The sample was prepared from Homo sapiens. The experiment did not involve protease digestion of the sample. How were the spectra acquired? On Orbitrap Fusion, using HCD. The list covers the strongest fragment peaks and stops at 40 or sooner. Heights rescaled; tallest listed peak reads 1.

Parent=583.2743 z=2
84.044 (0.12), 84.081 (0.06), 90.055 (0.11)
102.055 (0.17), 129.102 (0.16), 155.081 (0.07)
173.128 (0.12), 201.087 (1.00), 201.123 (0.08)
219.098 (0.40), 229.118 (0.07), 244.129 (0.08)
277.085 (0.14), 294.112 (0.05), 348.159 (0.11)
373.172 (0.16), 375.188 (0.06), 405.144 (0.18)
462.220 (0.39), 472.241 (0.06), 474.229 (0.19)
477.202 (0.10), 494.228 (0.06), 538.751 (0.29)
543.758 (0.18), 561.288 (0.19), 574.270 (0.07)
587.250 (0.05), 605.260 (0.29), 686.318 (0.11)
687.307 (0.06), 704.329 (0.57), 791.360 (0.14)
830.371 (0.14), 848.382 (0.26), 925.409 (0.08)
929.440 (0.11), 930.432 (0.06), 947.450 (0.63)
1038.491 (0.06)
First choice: SLM[Oxidation]EQVSGVEA (0.99)
Chemical formula: C47H80N12O20S
Calculated monoisotopic mass: 1164.5333 Da
Explained intensity: 83%
Bonds covered: 9 of 10
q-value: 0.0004
From protein: Insulin receptor substrate 2 (IRS2, Q9Y4H2)
Residues: 1109-1119
Organism: Homo sapiens
Residues whose order the peaks leave open: S1-L2
Assignments:
ion	m/z
immonium E-H2O	84.044
y_1	90.055
immonium E	102.055
a_2	173.128
y_2-H2O	201.087
b_2	201.123
y_2	219.098
internal VE	229.118
internal VSG	244.129
internal M[Oxidation]E	277.085
b_3	348.159
internal SGVE	373.172
y_4	375.188
internal M[Oxidation]EQ	405.144
y_5	462.220
b_4	477.202
y_6	561.288
parent-H2O^2	574.270
b_5-H2O	587.250
b_5	605.260
b_6-H2O	686.318
b_6-NH3	687.307
b_6	704.329
b_7	791.360
b_8-H2O	830.371
b_8	848.382
b_9-H2O	929.440
b_9-NH3	930.432
b_9	947.450